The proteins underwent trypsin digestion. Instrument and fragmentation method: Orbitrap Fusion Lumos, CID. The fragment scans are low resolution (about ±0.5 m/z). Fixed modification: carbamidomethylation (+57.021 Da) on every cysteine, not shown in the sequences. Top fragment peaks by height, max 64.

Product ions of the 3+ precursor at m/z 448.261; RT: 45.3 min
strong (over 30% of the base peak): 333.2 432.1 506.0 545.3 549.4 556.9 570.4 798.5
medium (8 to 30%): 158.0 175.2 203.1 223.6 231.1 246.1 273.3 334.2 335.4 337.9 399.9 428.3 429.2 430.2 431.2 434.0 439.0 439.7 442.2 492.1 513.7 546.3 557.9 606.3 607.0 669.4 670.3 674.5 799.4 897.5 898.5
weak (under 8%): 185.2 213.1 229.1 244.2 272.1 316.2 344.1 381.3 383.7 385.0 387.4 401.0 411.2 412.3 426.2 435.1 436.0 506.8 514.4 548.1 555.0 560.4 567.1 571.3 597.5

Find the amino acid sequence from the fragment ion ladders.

The neutral mass calculated from the precursor m/z 448.261 and charge 3+ is 1341.761 Da.

The y ions, taken from the C-terminus, build up from water plus a proton (19.018):
y1 175.2: +156.2 = R
y2 246.1: +70.9 = A
y3 333.2: +87.1 = S
y5 545.3: +212.1 = a mass that would fit D + P, or L/I + V
y6 674.5: +129.2 = E
Whole peptide (MH+) minus the last y ion: 668.3 = a stretch that the mass alone does not identify

b series from the N-terminal end, starting value H+ (1.007):
b ion 428.3: +427.3 = a stretch that the mass alone does not identify
b ion 570.4: +142.1 = maybe A + A
b ion 669.4: +99.0 = V
b ion 798.5: +129.1 = E
b ion 897.5: +99.0 = V

b 897.5 plus y 333.2 differs from the neutral mass plus two protons by 113.1 = L/I

Reading, N- to C-terminus: {427.3}{142.1}VEVLSAR (unresolved stretches are given as masses). Each L may be isoleucine.

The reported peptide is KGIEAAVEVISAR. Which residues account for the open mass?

KGIE accounts for the 427.3 gap (calc. 427.243).
AA accounts for the 142.1 gap (calc. 142.074).
The peptide's calculated mass is 1341.762 Da.

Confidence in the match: high
Labelled peaks: 175.2 -> y1 | 223.6 -> y4^2 | 229.1 -> y2-17 | 246.1 -> y2 | 273.3 -> y5^2 | 316.2 -> y3-17 | 333.2 -> y3 | 335.4 -> b7^2 | 337.9 -> y6^2 | 387.4 -> y7^2 | 399.9 -> b8^2 | 411.2 -> b4-17 | 428.3 -> b4 | 506.0 -> b10^2 | 545.3 -> y5 | 546.3 -> y5+i | 549.4 -> b11^2 | 570.4 -> b6 | 571.3 -> b6+i | 669.4 -> b7 | 670.3 -> b7+i | 674.5 -> y6 | 798.5 -> b8 | 799.4 -> b8+i | 897.5 -> b9 | 898.5 -> b9+i